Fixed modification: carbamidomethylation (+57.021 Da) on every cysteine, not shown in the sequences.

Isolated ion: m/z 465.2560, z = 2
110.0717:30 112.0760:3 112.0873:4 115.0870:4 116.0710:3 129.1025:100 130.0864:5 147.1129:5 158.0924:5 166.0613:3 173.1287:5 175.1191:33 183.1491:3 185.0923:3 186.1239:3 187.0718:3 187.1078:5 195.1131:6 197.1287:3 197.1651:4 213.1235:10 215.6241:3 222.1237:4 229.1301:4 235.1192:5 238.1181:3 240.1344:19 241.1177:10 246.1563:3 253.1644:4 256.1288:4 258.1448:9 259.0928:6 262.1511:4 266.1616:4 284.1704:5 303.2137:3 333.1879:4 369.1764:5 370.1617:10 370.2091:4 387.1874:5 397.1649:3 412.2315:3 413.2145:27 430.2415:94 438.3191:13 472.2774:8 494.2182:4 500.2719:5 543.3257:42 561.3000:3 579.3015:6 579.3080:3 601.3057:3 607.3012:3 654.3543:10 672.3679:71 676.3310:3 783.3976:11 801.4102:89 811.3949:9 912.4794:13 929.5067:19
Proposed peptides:
- KEEIPSAR (99%)
Monoisotopic mass: 928.4978 Da
Precursor error: -0.4 ppm
Observed mass: 928.497 Da
Stretches of unproven order: none
Assignments: immonium R-NH3 at 112.0873; y1-NH3+ at 158.0924; y1+ at 175.1191; int(PS) at 185.0923; y4++ at 215.6241; y2-NH3+ at 229.1301; int(PSA-H2O) at 238.1181; b2-H2O+ at 240.1344; b2-NH3+ at 241.1177; y2+ at 246.1563; int(PSA) at 256.1288; b2+ at 258.1448; int(EE) at 259.0928; y3+ at 333.1879; b3-H2O+ at 369.1764; b3-NH3+ at 370.1617; b3+ at 387.1874; y4-H2O+ at 412.2315; y4-NH3+ at 413.2145; y4+ at 430.2415; a4+ at 472.2774; b4+ at 500.2719; y5+ at 543.3257; b5-H2O+ at 579.3080; y6-H2O+ at 654.3543; y6+ at 672.3679; y7-H2O+ at 783.3976; y7+ at 801.4102; precursor+ at 929.5067

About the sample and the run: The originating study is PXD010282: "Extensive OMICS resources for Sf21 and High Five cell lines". Organisms in this study: Spodoptera frugiperda and Trichoplusia ni. Experimental condition: strain: Sf21; material: cells; extract: tryptic peptides, high pH reversed-phase prefractionated; method: MaxQuant Andromeda peak list, HCD FTMS. Digestion protease: trypsin. Fragment peaks have been charge-reduced to 1+ wherever their charge could be determined.